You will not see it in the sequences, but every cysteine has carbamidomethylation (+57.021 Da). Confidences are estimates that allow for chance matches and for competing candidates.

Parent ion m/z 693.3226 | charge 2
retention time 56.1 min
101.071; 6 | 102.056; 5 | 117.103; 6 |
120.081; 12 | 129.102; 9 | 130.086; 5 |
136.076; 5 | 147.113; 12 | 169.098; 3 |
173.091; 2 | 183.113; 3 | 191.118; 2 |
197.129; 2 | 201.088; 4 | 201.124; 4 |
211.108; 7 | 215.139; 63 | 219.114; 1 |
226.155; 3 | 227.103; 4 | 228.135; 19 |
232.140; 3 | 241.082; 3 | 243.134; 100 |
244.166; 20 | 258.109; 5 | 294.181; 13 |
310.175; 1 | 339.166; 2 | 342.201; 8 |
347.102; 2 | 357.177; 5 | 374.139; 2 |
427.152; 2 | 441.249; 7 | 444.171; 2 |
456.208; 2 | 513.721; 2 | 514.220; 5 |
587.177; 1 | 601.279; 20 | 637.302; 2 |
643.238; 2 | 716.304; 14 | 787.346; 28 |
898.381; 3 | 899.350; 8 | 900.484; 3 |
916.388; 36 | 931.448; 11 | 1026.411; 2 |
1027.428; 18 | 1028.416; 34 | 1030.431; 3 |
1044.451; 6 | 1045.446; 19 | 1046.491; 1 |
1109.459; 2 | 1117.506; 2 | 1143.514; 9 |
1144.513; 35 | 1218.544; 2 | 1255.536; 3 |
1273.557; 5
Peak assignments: y1 147.113; y2 294.181; y3 441.249; y4 601.279; y5 716.304; y6 787.346; y7 916.388; y8 1044.451; y9 1143.514; b2 243.134; b3 342.201; y1-H2O 129.102; y1-NH3 130.086; y7-H2O 898.381; y8-NH3 1027.428; y8-H2O^2 513.721; y10-NH3 1255.536; a2 215.139; EA-CO internal 173.091; EA internal 201.088; VQ internal 228.135; QE internal 258.109; EVQ-H2O internal 339.166; ADC internal 347.102; EVQ internal 357.177; QEAD internal 444.171; Q immonium 101.071; E immonium 102.056; F immonium 120.081
ID: LEVQEADCFFK
Confidence in the match: 0.99
Other contenders: none
Precursor error: -1.9 ppm
Bond coverage: 9 of 10
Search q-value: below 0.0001
Taxon: Sordaria macrospora
Neutral mass: 1384.631 Da
Stretches of unproven order: L1-E2

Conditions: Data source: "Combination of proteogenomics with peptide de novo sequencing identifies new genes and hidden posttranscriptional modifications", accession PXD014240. Material from Sordaria macrospora was analysed. Sample conditions: strain: R19027 (wild type); genotype: wild type; genome: PRJNA391581; material: mycelium; time: 7 days; medium: BMM liquid medium; method: trypsin digestion, pH 8. Protease used: trypsin.